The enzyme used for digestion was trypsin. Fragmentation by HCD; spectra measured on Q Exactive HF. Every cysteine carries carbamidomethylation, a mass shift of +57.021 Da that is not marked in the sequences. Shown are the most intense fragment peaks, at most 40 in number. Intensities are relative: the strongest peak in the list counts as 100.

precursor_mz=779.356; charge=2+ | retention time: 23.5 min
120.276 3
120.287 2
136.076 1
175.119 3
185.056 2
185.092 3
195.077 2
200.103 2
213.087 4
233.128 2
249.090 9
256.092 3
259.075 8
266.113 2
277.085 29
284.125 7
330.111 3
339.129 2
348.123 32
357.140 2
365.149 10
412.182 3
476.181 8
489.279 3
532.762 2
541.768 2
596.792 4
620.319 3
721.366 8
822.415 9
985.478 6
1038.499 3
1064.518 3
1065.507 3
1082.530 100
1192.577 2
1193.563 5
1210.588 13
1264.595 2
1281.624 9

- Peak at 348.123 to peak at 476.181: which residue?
  Subtraction gives 128.058, which matches the residue mass of glutamine (Q) (128.059).

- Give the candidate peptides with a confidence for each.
  - M[+15.9949]EAQPYTTMTNVR (99%)

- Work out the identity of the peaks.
  immonium Y 136.08, y1 175.12, int(AQ) 200.10, b2-CH4SO 213.09, a2 249.09, b2-H2O 259.08, b2 277.09, b3-CH4SO 284.13, b3-H2O 330.11, b3 348.12, b4-CH4SO 412.18, b4 476.18, y4 489.28, y9-H2O^2 532.76, y9^2 541.77, y10-H2O^2 596.79, y5 620.32, y6 721.37, y7 822.42, y8 985.48, y9-H2O 1064.52, y9-NH3 1065.51, y9 1082.53, y10-H2O 1192.58, y10-NH3 1193.56, y10 1210.59, y11-NH3 1264.60, y11 1281.62

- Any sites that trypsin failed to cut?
  No missed cleavages.